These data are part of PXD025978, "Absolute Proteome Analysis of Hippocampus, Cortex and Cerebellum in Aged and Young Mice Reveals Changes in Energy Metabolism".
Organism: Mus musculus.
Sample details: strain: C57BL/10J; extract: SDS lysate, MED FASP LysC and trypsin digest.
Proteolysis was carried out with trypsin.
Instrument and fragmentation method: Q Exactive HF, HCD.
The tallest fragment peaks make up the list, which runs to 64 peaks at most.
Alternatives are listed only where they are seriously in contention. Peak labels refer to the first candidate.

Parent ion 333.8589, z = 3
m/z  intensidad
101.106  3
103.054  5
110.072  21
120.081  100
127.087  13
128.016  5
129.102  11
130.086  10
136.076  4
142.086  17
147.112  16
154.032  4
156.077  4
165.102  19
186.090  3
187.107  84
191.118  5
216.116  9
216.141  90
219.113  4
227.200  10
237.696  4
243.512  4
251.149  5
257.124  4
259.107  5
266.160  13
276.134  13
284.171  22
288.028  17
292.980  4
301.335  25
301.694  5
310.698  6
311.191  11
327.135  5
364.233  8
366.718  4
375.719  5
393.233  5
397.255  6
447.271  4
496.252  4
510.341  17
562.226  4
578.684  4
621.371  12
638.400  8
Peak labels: 147.112 (y1 +K) | 284.171 (y2 +H) | 397.255 (y3 +I) | 510.341 (y4 +L) | 638.400 (y5 +Q) | 393.233 (y6(2+) +F) | 129.102 (y1-H2O) | 130.086 (y1-NH3) | 266.160 (y2-H2O) | 621.371 (y5-NH3) | 311.191 (y5-NH3(2+)) | 187.107 (a2) | 251.149 (internal IH) | 276.134 (internal FQ) | 364.233 (internal LIH) | 101.106 (K immonium) | 110.072 (H immonium) | 120.081 (F immonium)
Match: DVFQLIHK (99%)
PTMs: none | Chemical formula: C47H74N12O12 | Intensity explained: 55% | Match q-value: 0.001 | Stretches of unproven order: D1-V2